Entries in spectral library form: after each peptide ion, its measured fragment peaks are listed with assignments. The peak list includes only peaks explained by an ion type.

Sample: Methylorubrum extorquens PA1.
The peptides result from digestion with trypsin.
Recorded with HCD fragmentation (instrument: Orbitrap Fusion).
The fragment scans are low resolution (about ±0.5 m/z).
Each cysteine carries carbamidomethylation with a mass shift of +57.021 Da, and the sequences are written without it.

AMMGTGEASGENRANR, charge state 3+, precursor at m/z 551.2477
175.06 35 y1
203.04 16 b2
289.08 6 y2
477.96 19 y14-18^3+
487.83 11 y9^2+
580.96 18 y11^2+
631.48 20 y12^2+
651.08 24 y13-18^2+ or y13-17^2+
660.17 72 y13^2+ or b7-18
716.61 17 y14-18^2+ or y14-17^2+
725.64 100 y14^2+
Confidence in the match: confident, 99%

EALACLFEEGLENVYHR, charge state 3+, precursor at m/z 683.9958
120.15 15 F immonium
136.13 23 Y immonium
173.12 35 a2
175.10 23 y1
201.14 50 b2
296.29 42 b3-18
367.14 16 b4-18 or y9-18^3+
475.23 47 y3
523.28 25 b9-18^2+
688.46 13 y5
697.01 100 y11^2+
753.60 38 y12^2+
817.40 21 y6
833.64 54 y13^2+
869.38 52 y14^2+
987.62 16 y8
1116.59 13 y9
1392.82 13 y11
Confidence in the match: confident, 99%

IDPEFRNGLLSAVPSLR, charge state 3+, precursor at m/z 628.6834
120.08 15 F immonium
229.17 23 b2
236.72 18 y4^2+
455.34 13 b4 or y4-17
472.40 100 y4
473.32 18 y4 isotope
571.42 45 y5
642.43 28 y6
715.81 21 y13^2+
729.56 29 y7
730.51 13 y7 isotope
828.72 90 y15^2+
886.30 11 y16^2+
Confidence in the match: confident, 99%

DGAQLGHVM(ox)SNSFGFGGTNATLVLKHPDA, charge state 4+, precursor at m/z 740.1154
120.17 27 F immonium
173.02 29 b2
244.02 19 b3
344.16 100 a4
372.14 23 b4
439.38 14 y4
463.38 16 b9^2+
542.31 13 b6
567.15 13 y5
697.67 45 y14^2+
700.42 24 b14-18^2+
770.82 12 y15^2+
779.52 14 y7
799.90 60 y16^2+
873.24 33 y17^2+
905.67 12 y26^3+
916.85 15 y18^2+
Confidence in the match: fairly confident, 90%